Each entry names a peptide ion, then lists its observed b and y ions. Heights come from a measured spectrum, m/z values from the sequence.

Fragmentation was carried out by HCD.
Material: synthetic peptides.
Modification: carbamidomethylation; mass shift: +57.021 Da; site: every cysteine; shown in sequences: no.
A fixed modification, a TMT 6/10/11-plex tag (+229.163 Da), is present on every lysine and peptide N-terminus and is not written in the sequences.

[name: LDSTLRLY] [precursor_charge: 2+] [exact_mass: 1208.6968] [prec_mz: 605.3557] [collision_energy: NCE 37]
peak_mz   Height    annotation
-----------------------------
182.081   22        y1
295.165   26        y2
343.254   19        b1
451.266   9         y3
458.281   100       b2
514.819   3         b7^2
545.313   18        b3
564.350   7         y4
646.361   62        b4
665.398   3         y5
752.430   54        y6
759.445   29        b5
867.457   13        y7

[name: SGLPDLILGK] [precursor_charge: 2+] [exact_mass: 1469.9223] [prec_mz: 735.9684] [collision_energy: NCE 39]
peak_mz   Height    annotation
-----------------------------
317.202   24        b1
374.224   74        b2
376.276   25        y1
433.297   67        y2
487.308   100       b3
546.381   53        y3
584.361   2         b4
659.465   17        y4
699.387   54        b5
772.549   28        y5
812.472   22        b6
887.576   4         y6
925.556   16        b7
984.629   46        y7
1038.640  8         b8
1095.661  2         b9
1097.713  2         y8
1154.735  4         y9

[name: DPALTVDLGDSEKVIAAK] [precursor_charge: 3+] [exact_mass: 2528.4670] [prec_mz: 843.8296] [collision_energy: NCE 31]
peak_mz   Height    annotation
-----------------------------
345.197   51        b1
376.276   24        y1
447.313   8         y2
513.287   4         b3
518.350   13        y3
544.384   11        y6^2
626.371   13        b4
631.434   14        y4
652.421   67        y8^2
727.419   11        b5
730.502   12        y5
738.445   10        y10^2
794.987   59        y11^2
852.501   15        y12^2
900.493   19        b13^2
902.035   12        y13^2
941.514   35        b7
950.027   22        b14^2
952.559   22        y14^2
1006.569  25        b15^2
1009.101  13        y15^2
1042.088  13        b16^2
1054.598  5         b8
1077.607  12        b17^2
1093.146  100       y17^2
1226.647  28        b10

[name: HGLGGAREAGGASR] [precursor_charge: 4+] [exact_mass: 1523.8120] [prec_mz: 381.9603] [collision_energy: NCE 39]
peak_mz   Height    annotation
-----------------------------
175.119   27        y1
184.118   95        b1^2
212.629   13        b2^2
262.151   6         y2
297.682   3         b4^2
326.192   5         b5^2
333.188   3         y3
360.203   1         b9^3
367.229   25        b1
390.210   7         y4
402.210   2         y8^2
424.251   54        b2
437.728   5         y9^2
439.762   1         b7^2
447.231   20        y5
466.239   15        y10^2
494.750   100       y11^2
518.268   21        y6
537.335   2         b3
551.292   8         y12^2
568.312   1         b10^2
579.802   6         y13^2
596.823   2         b11^2
647.311   16        y7
651.378   1         b5

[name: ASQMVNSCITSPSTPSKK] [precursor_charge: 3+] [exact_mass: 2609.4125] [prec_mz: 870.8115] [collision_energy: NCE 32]
peak_mz   Height    annotation
-----------------------------
301.207   16        b1
376.276   18        y1
388.239   8         b2
459.313   47        y4^2
509.837   13        y5^2
516.298   21        b3
601.879   100       y7^2
645.395   53        y8^2
647.338   37        b4
746.407   42        b5
752.461   11        y10^2
820.566   5         y3
832.476   11        y11^2
860.450   24        b6
917.618   55        y4
933.014   16        y13^2
947.482   18        b7
982.548   8         y14^2
1018.666  11        y5
1048.068  5         y15^2
1105.698  11        y6
1107.512  18        b8
1155.614  5         y17^2
1202.751  50        y7
1220.596  13        b9
1289.783  13        y8
1321.644  8         b10
1390.831  13        y9
1408.676  11        b11

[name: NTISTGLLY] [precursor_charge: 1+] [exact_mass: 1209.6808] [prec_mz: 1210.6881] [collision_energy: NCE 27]
peak_mz   Height    annotation
-----------------------------
344.213   6         b1
445.261   13        b2
558.345   37        b3
645.377   24        b4
746.425   26        b5
803.446   31        b6
916.530   87        b7
1029.614  100       b8